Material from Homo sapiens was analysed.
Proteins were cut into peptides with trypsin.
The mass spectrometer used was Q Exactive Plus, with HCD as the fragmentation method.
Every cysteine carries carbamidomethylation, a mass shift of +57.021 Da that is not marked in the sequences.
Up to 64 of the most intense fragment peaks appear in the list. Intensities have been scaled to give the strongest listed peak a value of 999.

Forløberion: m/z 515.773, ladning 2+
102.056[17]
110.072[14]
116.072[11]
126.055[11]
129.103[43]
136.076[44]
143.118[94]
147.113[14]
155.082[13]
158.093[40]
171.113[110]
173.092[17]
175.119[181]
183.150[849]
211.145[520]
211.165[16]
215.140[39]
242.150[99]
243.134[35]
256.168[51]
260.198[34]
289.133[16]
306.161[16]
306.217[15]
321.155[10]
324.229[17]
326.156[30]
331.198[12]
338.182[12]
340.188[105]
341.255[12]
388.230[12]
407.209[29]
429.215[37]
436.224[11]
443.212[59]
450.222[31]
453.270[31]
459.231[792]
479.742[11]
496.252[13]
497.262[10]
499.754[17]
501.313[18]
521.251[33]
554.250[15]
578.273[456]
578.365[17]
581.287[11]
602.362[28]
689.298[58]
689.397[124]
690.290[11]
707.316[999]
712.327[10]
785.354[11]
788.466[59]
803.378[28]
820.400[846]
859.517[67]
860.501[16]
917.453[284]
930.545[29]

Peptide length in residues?
It has 9 residues.

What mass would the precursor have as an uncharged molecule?
From (m/z − 1.00728) × 2 we get 1029.531 Da.

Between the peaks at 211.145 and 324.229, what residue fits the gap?
Gap 113.084: leucine or isoleucine (L/I), residue mass 113.084.

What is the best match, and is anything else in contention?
{"LPLEGNTMR": "99%"}

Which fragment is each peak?
- y6+, 707.316
- a2+, 183.150
- y7+, 820.400
- y8++, 459.231
- b2+, 211.145
- y5+, 578.273
- y8+, 917.453
- y1+, 175.119
- internal PLE, 340.188
- y1-NH3+, 158.093
- internal LE-CO, 215.140
- internal LE, 243.134
- y4+, 521.251
- y8-H2O++, 450.222
- b4+, 453.270
- y3+, 407.209
- y7-NH3+, 803.378
- b3+, 324.229
- Imm-E, 102.056
- y2-NH3+, 289.133
- y2+, 306.161
- b3-H2O+, 306.217
- y6-NH3+, 690.290

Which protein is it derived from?
Nidogen-1 (NID1, P14543), residues 957 to 965.